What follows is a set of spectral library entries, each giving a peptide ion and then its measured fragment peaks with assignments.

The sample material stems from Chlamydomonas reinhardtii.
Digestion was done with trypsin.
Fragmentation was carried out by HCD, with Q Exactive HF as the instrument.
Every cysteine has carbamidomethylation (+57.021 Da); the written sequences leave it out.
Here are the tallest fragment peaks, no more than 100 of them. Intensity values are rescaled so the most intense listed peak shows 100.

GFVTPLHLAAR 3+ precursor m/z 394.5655
110.07|23.1 [Imm-H];114.05|6.6;120.08|100.0 [Imm-F];128.11|8.6;129.10|11.2
130.09|6.2;143.12|73.3;147.11|17.9;158.26|5.4;166.09|7.0
171.11|19.0;173.13|12.9 [internal VT-CO];175.12|11.7 [y_1+];177.10|68.7 [a_2+];182.15|6.5
183.15|30.7 [internal PL-CO];197.82|6.7;201.12|9.2 [internal VT];205.10|9.5 [b_2+];211.14|23.0 [internal PL]
224.71|7.7;241.67|6.4;249.16|32.1;250.43|7.2;253.48|6.4
284.17|35.6 [y_5++];292.36|6.4;317.19|10.4 [y_3+];357.25|51.7;358.21|8.5
359.07|12.8;386.84|7.6;389.24|17.9 [y_7++];418.25|9.4;430.28|28.7 [y_4+]
470.33|10.6;471.21|7.2;567.34|24.5 [y_5+];617.40|16.5;777.47|11.2 [y_7+]
1149.70|7.9
Confidence in the match: secure, 99%

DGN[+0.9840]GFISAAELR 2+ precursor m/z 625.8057
110.07|16.3;120.08|31.3 [Imm-F];125.39|2.6;127.04|2.8;127.05|10.7
129.10|4.8;131.07|2.6;133.97|2.3;136.08|6.6;143.08|3.0 [internal AA]
143.12|4.0;145.05|4.2;145.06|15.9 [a_2+];147.10|16.4;147.11|4.1
149.08|2.5;157.13|4.8;158.09|4.6 [y_1-NH3+];159.09|3.7;161.58|2.5
167.06|4.6;171.11|3.9;173.06|24.8 [b_2+];175.12|27.9 [y_1+];177.10|8.9 [internal GF-CO]
183.07|2.8;185.17|6.8;190.08|2.6;198.09|4.1;199.18|6.8
201.12|3.9 [internal IS];205.10|6.0 [internal GF];215.14|14.2 [internal EL-CO];221.14|3.9;225.04|6.4
230.08|5.0 [internal GN[+0.9840]G];230.11|4.7 [internal SAA];233.13|2.8;233.16|6.7;239.09|12.8
241.09|6.6;242.15|3.2;243.13|14.2 [internal EL];251.15|2.9;254.15|2.9
258.07|3.2;271.18|6.6 [y_2-NH3+];274.12|3.2;275.10|12.2;277.86|2.5
278.11|6.1;288.08|10.1 [b_3+];288.20|31.8 [y_2+];295.10|2.9;297.10|3.6
299.06|4.3;301.15|3.1;314.17|10.7 [internal AEL];320.12|8.7 [internal N[+0.9840]GF];327.09|5.9 [b_4-H2O+]
331.14|3.5;332.13|2.5;345.10|12.1 [b_4+];349.15|6.8;355.57|2.7
359.03|2.7;359.15|2.6 [internal SAAE];372.12|2.7;389.14|3.8;390.13|9.9
407.23|3.9;413.17|4.4;428.16|9.6;429.14|3.1;446.17|19.6
447.16|7.1;464.18|13.3 [a_5+];474.16|7.0 [b_5-H2O+];488.28|9.5 [y_4+];492.17|12.1 [b_5+]
514.23|3.2;559.32|20.2 [y_5+];587.25|3.0 [b_6-H2O+];646.25|4.0;646.35|100.0 [y_6+]
722.38|3.4;731.40|3.5;735.41|3.5;759.30|4.1;759.44|72.5 [y_7+]
823.42|4.2;885.78|2.8;906.50|15.6 [y_8+];963.53|12.4 [y_9+];1007.54|5.1
1101.57|4.7
Confidence in the match: secure, 99%

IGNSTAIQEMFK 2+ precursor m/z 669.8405
101.07|6.0 [Imm-Q];104.05|5.9 [Imm-M];120.08|16.5 [Imm-F];127.05|6.5;129.10|42.6 [y_1-H2O+]
130.09|23.6 [y_1-NH3+];136.08|36.2;142.12|6.6;143.12|20.0 [a_2+];147.10|4.5
147.11|44.8 [y_1+];155.05|5.7;157.06|10.6;157.13|5.7 [internal AI-CO];171.08|5.2
171.11|62.8 [b_2+];172.07|19.5 [internal GN];173.09|5.2 [internal TA];174.09|17.0 [internal NS-CO];184.07|5.5 [internal NS-H2O]
185.13|9.3 [internal AI];187.11|100.0;195.11|6.5;202.08|23.1 [internal NS];223.08|5.1
224.10|4.6;226.12|5.1;240.10|5.2 [internal QE-H2O];240.13|5.4;241.09|11.9 [internal GNS-H2O]
242.11|8.9 [internal STA-H2O];242.15|11.9 [internal IQ];257.16|4.8 [a_3+];258.11|30.0 [internal QE];259.10|13.7 [internal GNS]
260.12|5.4 [internal STA];267.11|4.8;276.17|7.1 [y_2-H2O+];285.12|10.1;285.16|36.1 [b_3+]
294.18|47.4 [y_2+];297.12|7.3;307.10|10.5;313.19|9.0 [internal AIQ];324.13|8.7
325.11|11.0;327.17|10.4;342.14|6.7;343.13|4.7;350.17|5.8
354.18|11.0 [b_4-H2O+];356.16|7.0;371.19|14.4 [internal IQE];372.12|6.0;372.19|11.0 [b_4+]
373.20|5.2;378.14|4.6;389.15|16.5 [internal QEM];395.17|5.8;396.15|17.0
414.16|11.3;414.23|6.1 [internal TAIQ];425.22|41.5 [y_3+];431.19|5.8;437.21|5.3
442.23|22.4 [internal AIQE];491.23|5.6;508.25|4.9;509.23|11.3;509.76|6.5
526.26|6.6 [b_6-H2O+];527.25|9.4 [b_6-NH3+];536.25|9.1 [y_4-H2O+];543.28|5.1;544.27|9.7 [b_6+]
549.25|5.3;554.27|45.2 [y_4+];573.27|6.0;594.29|6.4;630.31|5.1
664.31|14.2 [y_5-H2O+];665.30|27.3 [y_5-NH3+];682.32|57.7 [y_5+];713.43|7.5;727.33|4.6
795.41|62.8 [y_6+];812.49|4.7;866.44|72.1 [y_7+];868.44|9.7;967.49|45.3 [y_8+]
998.56|6.7;1018.49|5.4;1054.52|29.7 [y_9+];1064.49|4.6;1097.62|8.5
1151.54|4.6 [y_10-NH3+];1168.56|10.0 [y_10+];1208.57|20.2 [y_11-NH3+];1209.55|9.3;1225.59|47.3 [y_11+]
Confidence in the match: secure, 99%